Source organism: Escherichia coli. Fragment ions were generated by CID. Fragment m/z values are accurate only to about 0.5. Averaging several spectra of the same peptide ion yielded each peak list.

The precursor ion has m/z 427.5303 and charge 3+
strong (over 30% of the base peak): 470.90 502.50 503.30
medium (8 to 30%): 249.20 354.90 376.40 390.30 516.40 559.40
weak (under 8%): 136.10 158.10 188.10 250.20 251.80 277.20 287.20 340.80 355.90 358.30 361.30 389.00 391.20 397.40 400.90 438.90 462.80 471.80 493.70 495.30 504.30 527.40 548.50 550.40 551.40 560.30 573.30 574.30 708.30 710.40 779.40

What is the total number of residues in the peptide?
Length: 10 residues.

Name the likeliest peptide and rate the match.
- YIM[Oxidation]M[Oxidation]HAPTER (high, 99%)

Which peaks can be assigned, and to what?
m/z 573.30: y5
m/z 710.40: y6
m/z 559.40: y9^2+
m/z 277.20: b2
m/z 708.30: b5
m/z 354.90: b5^2+
m/z 779.40: b6
m/z 390.30: b6^2+
m/z 438.90: b7^2+
m/z 158.10: y1-NH3
m/z 249.20: a2
m/z 502.50: y8^2+ or y4
m/z 574.30: y5 iso1

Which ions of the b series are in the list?
b2, b5, b6 and b7.

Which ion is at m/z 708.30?
Ion b5 is the peak at m/z 708.30: the first 5 residues (YIMMH), charge 1+.